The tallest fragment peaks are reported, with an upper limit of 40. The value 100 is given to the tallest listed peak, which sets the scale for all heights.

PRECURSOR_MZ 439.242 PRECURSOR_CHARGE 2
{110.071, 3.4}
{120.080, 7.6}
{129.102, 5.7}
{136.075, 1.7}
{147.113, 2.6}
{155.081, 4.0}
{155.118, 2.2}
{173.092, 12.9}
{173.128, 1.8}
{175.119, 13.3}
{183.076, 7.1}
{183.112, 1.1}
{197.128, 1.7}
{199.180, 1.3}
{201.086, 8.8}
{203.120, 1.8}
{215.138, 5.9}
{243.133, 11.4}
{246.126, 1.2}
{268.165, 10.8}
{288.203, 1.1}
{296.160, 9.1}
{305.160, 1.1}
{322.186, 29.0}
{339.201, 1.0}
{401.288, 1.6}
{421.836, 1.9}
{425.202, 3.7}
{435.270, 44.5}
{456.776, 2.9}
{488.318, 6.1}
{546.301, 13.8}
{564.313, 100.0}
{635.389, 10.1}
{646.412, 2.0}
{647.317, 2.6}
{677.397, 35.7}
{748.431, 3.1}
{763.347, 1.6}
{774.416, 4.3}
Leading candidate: EAIEIFR, probability 99%
Mods: none | Monoisotopic mass: 876.4705 Da | Cleavages seen: 6 of 6 | From protein: Guanylate-binding protein 5 (Gbp5, Q8CFB4) | Measured neutral mass: 876.469 Da | Stretches of unproven order: none
Ions assigned:
  120.080 imm(F)
  173.092 a2
  175.119 y1
  183.076 b2-H2O
  201.086 b2
  215.138 internal IE-CO
  243.133 internal IE
  296.160 b3-H2O
  305.160 y2-NH3
  322.186 y2
  339.201 y5(2+)
  425.202 b4-H2O
  435.270 y3
  546.301 y4-H2O
  564.313 y4
  677.397 y5
  748.431 y6

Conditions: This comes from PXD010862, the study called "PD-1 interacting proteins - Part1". In terms of species, the sample is from Mus musculus. Sample details: material: CD4+ effector T cells; extract: Strep-Tactin affinity purification of PD-1 complexes. Digested with trypsin. The measurements were made on Orbitrap Fusion Lumos. Multiply charged fragments may be listed at their singly charged m/z, since the data were charge-deconvoluted.